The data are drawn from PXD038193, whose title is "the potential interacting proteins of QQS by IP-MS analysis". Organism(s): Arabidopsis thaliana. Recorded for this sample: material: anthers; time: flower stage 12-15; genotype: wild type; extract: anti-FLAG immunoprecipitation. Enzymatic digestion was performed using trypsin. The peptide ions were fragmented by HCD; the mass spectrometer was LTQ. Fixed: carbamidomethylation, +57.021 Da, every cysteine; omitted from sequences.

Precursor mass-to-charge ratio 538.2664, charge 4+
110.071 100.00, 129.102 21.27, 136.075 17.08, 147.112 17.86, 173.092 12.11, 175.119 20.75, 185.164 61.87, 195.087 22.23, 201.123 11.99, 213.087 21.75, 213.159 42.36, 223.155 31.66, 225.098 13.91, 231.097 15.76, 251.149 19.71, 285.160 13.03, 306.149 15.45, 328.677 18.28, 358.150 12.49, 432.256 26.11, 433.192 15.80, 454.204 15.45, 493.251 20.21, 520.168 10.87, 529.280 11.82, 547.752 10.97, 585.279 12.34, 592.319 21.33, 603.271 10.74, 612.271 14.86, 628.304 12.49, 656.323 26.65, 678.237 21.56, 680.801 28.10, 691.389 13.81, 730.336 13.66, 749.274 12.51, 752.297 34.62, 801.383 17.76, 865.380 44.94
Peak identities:
y1 +R	175.119
y4 +GSI	432.256
y5(2+) +H	285.160
y6(2+) +S	328.677
y10(2+)	547.752
y11(2+) +E	612.271
y12(2+) +H	680.801
y12(3+)	454.204
y13(2+) +V	730.336
b2 +HI	251.149
b4 +QN	493.251
b5 +V	592.319
b6 +V	691.389
y11-H2O(2+)	603.271
a2	223.155
HG internal	195.087
SI internal	201.123
SH internal	225.098
imm H	110.071
Putative IDs:
1. HIQNVVVHEGEHDSHGSIR (confidence 99%)
PTMs: none; Molecular formula: C90H140N32O30; Precursor mass error: -2.2 ppm; Explained intensity: 48%; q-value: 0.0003; Protein: AT4G23670 protein (At4g23670, Q9SUR0); Protein's organism: Arabidopsis thaliana; Observed mass: 2149.036 Da; Residues whose order the peaks leave open: H1-I2, Q3-N4, G10-D13, G16-I18